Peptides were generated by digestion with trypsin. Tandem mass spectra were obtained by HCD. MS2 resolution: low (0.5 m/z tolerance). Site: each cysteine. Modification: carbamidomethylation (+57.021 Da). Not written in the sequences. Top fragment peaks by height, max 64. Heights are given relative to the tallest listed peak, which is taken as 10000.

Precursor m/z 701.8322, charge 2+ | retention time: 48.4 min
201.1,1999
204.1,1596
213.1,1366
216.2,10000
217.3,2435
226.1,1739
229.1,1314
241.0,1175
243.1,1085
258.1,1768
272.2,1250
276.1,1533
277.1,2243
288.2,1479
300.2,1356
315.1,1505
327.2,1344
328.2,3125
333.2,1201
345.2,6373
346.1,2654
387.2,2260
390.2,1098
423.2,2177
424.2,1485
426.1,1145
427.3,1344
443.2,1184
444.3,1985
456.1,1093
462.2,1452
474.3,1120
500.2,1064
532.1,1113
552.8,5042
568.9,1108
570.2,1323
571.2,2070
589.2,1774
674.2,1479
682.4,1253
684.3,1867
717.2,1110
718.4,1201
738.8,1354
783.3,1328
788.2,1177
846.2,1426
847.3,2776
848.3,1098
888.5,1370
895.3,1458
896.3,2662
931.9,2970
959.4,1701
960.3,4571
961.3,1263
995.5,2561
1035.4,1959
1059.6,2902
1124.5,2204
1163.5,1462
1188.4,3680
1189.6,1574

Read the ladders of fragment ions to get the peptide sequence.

For the precursor at m/z 701.8322 in charge state 2+, the neutral mass is 1401.650 Da.

The y-ion series, read from the C-terminus, with a start of 19.018 (water plus a proton):
y2 276.1: +257.1 = a gap that fits A + W, or C(+57.02) + P, or E + K/Q, or R + T (order open)
y3 423.2: +147.1 = F
y4 570.2: +147.0 = F
y5 717.2: +147.0 = perhaps F, or M(+15.99)
y6 846.2: +129.0 = E
y7 959.4: +113.2 = L/I
The last y ion falls 443.3 short of MH+, which corresponds to a stretch of undetermined residues

Start at 1.007 (a proton) and follow the b series from the N-terminus:
b2 216.2: +215.2 = a gap that fits K/Q + S, or N + T (order open)
b3 345.2: +129.0 = E
b4 444.3: +99.1 = V

Sequence with mass gaps: <gap 215.2>EVLE<gap 147.0>FF<gap 257.1>. Leu and Ile weigh the same, so both are written L.

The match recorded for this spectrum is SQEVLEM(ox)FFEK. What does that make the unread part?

- SQ: calculated 215.091, observed 215.2
- M(ox): calculated 147.035, observed 147.0
- EK: calculated 257.138, observed 257.1
The whole peptide comes to 1401.649 Da, against 1401.650 measured.

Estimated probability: 0.99
Identified fragments:
b2	216.2
y2-H2O	258.1
y2	276.1
b3-H2O	327.2
b3-NH3	328.2
b3	345.2
y3	423.2
b4-H2O	426.1
b4-NH3	427.3
b4	444.3
y4	570.2
y5	717.2
y6	846.2
y7	959.4